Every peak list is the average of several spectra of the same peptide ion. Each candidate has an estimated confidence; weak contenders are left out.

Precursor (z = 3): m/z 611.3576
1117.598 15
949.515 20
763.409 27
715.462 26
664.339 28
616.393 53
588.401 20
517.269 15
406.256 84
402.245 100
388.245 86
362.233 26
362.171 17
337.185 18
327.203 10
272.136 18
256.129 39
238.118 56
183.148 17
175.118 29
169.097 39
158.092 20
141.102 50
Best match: [iTRAQ8plex]-TPLVPASVVFDLGGR
Confidence: 0.99
Modifications: an iTRAQ 8-plex tag on the N-terminus
Formula: C77[13C]7H138N21[15N]O23
Calculated mass: 1831.0510 Da
Intensity explained: 81%
Bond coverage: 9 of 14
Order not fixed by the main ion series: P2-L3, P5-A6, S7-V8, L12-G14
Fragment annotation: y1 175.118; y4 402.245; y5 517.269; y6 664.339; y7 763.409; y9 949.515; y11 1117.598; b1 406.256; b3 616.393; b4 715.462; y1-NH3 158.092; y3-NH3 272.136; a3 588.401; int(PA-CO) 141.102; int(PA) 169.097; int(PAS-H2O) 238.118; int(PAS) 256.129; int(VFD) 362.171

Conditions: organism=Arabidopsis thaliana. Frag. method: HCD.